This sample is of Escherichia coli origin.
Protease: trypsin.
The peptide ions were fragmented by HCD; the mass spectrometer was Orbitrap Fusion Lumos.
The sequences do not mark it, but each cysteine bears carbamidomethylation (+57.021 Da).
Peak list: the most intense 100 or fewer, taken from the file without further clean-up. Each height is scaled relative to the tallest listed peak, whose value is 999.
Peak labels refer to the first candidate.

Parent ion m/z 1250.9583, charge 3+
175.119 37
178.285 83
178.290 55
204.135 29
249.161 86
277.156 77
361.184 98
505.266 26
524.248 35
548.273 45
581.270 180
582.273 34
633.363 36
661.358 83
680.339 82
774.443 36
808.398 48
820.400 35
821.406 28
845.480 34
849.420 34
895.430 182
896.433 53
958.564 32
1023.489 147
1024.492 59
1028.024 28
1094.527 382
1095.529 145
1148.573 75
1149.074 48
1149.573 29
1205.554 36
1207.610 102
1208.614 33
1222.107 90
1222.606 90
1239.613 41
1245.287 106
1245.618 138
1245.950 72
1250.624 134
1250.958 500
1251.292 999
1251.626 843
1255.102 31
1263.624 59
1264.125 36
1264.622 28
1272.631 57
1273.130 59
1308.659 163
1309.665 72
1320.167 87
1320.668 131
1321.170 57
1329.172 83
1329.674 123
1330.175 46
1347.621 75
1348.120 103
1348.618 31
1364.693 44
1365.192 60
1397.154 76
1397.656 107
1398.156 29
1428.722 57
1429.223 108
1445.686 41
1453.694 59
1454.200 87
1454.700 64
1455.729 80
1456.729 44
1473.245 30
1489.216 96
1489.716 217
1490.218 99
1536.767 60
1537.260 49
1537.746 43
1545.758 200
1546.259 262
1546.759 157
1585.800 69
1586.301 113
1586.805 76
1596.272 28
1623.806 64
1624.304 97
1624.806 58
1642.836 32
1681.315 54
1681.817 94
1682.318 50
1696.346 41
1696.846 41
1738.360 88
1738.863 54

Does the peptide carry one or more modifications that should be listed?
No.

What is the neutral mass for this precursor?
First m/z − 1.00728, then × 3: 3749.853 Da.

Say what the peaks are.
175.119: y1 +R, 361.184: y3 +AD, 524.248: y4 +Y, 581.270: y5 +G, 680.339: y6 +V, 808.398: y7 +Q, 895.430: y8 +S, 1023.489: y9 +Q, 1094.527: y10 +A, 1207.610: y11 +I, 1308.659: y12 +T, 1455.729: y13 +F, 849.420: y15(2+) +NQ, 1347.621: y24(2+), 1397.154: y25(2+) +V, 1453.694: y26(2+) +L, 1489.216: y27(2+) +A, 1545.758: y28(2+) +I, 1623.806: y30(2+) +GV, 1681.315: y31(2+) +D, 277.156: b2 +YL, 505.266: b4 +LD, 661.358: b6 +GV, 774.443: b7 +I, 845.480: b8 +A, 958.564: b9 +L, 1148.573: b21(2+), 1222.107: b22(2+) +F, 1272.631: b23(2+) +T, 1329.172: b24(2+) +I, 1364.693: b25(2+) +A, 1428.722: b26(2+) +Q, 1585.800: b29(2+) +SQV, 1263.624: b23-18(2+), 1320.167: b24-18(2+), 249.161: a2, 633.363: a6, 1245.287: parent-17(3+), 1250.958: parent(3+), 582.273: y5 isotope, 896.433: y8 isotope, 1024.492: y9 isotope, 1095.529: y10 isotope, 1149.074: b21(2+) isotope, 1149.573: b21(2+) 2nd isotope, 1208.614: y11 isotope, 1222.606: b22(2+) isotope, 1245.618: parent-17(3+) isotope, 1245.950: parent-17(3+) 2nd isotope, 1251.292: parent(3+) isotope, 1251.626: parent(3+) 2nd isotope, 1264.125: b23-18(2+) isotope, 1264.622: b23-18(2+) 2nd isotope, 1273.130: b23(2+) isotope, 1309.665: y12 isotope, 1320.668: b24-18(2+) isotope, 1321.170: b24-18(2+) 2nd isotope, 1329.674: b24(2+) isotope, 1330.175: b24(2+) 2nd isotope, 1348.120: y24(2+) isotope, 1348.618: y24(2+) 2nd isotope, 1365.192: b25(2+) isotope, 1397.656: y25(2+) isotope, 1398.156: y25(2+) 2nd isotope, 1429.223: b26(2+) isotope, 1454.200: y26(2+) isotope, 1454.700: y26(2+) 2nd isotope, 1456.729: y13 isotope, 1489.716: y27(2+) isotope, 1490.218: y27(2+) 2nd isotope, 1546.259: y28(2+) isotope, 1546.759: y28(2+) 2nd isotope, 1586.301: b29(2+) isotope, 1586.805: b29(2+) 2nd isotope, 1624.304: y30(2+) isotope, 1624.806: y30(2+) 2nd isotope, 1681.817: y31(2+) isotope, 1682.318: y31(2+) 2nd isotope

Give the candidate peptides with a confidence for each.
1. YLLDGVIALVDAVHADEQMNQFTIAQSQVGYADR	0.99

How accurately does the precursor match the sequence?
m/z (calc) = 1250.9526; error = +4.6 ppm.

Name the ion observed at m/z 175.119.
m/z 175.119 is identified as y1, representing the last residue (R), charge 1+.